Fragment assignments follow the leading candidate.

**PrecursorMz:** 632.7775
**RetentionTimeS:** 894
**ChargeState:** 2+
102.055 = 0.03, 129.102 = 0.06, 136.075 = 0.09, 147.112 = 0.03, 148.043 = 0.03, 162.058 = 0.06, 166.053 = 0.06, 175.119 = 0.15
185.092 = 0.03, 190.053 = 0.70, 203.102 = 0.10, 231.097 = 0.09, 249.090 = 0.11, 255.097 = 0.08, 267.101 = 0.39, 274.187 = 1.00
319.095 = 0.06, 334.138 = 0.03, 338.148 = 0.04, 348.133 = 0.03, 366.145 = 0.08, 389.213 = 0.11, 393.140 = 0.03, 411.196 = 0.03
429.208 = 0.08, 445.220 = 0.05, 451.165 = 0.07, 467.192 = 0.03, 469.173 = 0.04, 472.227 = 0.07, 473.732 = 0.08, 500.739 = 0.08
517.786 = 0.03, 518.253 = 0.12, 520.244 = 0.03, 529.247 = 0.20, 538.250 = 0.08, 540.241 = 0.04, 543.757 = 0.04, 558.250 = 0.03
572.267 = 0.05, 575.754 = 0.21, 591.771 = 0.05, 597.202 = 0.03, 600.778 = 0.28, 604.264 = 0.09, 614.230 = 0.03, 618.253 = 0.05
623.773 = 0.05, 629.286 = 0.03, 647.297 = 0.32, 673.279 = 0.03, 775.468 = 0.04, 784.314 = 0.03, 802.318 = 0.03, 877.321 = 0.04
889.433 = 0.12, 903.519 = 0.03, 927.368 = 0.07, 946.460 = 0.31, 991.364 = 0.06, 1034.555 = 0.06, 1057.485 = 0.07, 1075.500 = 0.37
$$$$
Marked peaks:
* 102.055 = immonium E
* 162.058 = a1
* 175.119 = y1
* 190.053 = b1
* 255.097 = b2-CH4SO
* 274.187 = y2
* 319.095 = b2
* 389.213 = y3
* 411.196 = EGK(+114.04)-H2O internal
* 429.208 = EGK(+114.04) internal
* 445.220 = y6++
* 473.732 = y7++
* 518.253 = y4
* 529.247 = y8-H2O++
* 538.250 = y8++
* 558.250 = EGK(+114.04)E internal
* 600.778 = prec-CH4SO++
* 618.253 = b4
* 623.773 = prec-H2O++
* 629.286 = y5-H2O
* 647.297 = y5
* 889.433 = y6
* 927.368 = b7-CH4SO
* 946.460 = y7
* 991.364 = b7
* 1057.485 = y8-H2O
* 1075.500 = y8
Proposed sequence: (+42.01)-M(+15.99)EGK(+114.04)EEDVR 99%
Mods: acetylation on the N-terminus, oxidation on M1 and a diglycine remnant of ubiquitin on K4; Formula: C49H81N15O22S; Monoisotopic mass: 1263.5401 Da; Error: +0.3 ppm; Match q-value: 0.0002; Neutral mass: 1263.540 Da

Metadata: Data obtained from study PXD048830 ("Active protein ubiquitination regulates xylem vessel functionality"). organism=Arabidopsis thaliana. Arabidopsis seedlings carrying inducible VND7-VP16-GR, vector control, and seiv6 or seiv9 suppressor mutants were treated with dexamethasone or DMSO for 6 h. Ubiquitinated peptides were enriched and profiled to see how VND7 induction changes ubiquitination and how seiv mutations disturb it. Sample conditions: material: seedling; treatment: dexamethasone (DEX); dose: 10 uM; time: 6 h; medium: Murashige and Skoog medium; extract: ubiquitin remnant (K-ε-GG) peptide immunoprecipitation. Digestion of the proteins employed trypsin. For these measurements the instrument was Q Exactive Plus and fragmentation was done by HCD.